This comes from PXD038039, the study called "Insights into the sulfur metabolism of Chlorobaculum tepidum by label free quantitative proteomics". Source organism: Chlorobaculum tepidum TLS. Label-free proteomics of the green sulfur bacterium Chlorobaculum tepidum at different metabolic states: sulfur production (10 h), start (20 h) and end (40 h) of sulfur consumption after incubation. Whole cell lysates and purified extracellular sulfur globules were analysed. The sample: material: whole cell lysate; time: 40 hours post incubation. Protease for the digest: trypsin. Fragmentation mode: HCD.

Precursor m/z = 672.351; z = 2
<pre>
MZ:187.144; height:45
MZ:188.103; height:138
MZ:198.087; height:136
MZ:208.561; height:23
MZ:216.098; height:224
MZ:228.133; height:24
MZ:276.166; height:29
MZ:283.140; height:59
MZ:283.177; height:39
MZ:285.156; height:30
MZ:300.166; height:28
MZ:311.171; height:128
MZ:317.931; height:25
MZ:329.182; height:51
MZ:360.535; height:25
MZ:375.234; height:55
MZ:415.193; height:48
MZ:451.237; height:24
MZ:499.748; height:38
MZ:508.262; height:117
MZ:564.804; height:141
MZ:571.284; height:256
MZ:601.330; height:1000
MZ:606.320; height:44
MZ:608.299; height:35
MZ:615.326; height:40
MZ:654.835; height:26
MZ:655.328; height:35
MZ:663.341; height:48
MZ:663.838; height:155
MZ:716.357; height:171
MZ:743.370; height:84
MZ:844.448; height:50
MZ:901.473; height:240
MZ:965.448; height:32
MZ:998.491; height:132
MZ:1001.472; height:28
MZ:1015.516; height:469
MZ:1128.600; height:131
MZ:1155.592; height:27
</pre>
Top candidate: NTINGKDPEVTR (confidence 99%)
Theoretical neutral mass: 1342.6841 Da
Protein match: Transcription termination factor Rho (rho, Q8KFQ8)
Residues: 131-142
Taxon: Chlorobaculum tepidum
Precursor neutral mass: 1342.687 Da
Termini: one end was not made by the enzyme
Explained peaks:
mz,ion
188.103,a2
198.087,b2-H2O
216.098,b2
228.133,int(IN)
276.166,y2
285.156,int(ING)
300.166,int(NGK)
311.171,b3-H2O
329.182,b3
375.234,y3
415.193,int(NGKD)
451.237,y8++
499.748,y9-NH3++
508.262,y9++
564.804,y10++
601.330,y5
606.320,y11-H2O++
615.326,y11++
663.341,parent-H2O++
663.838,parent-NH3++
716.357,y6
743.370,b7
844.448,y7
901.473,y8
998.491,y9-NH3
1015.516,y9
1128.600,y10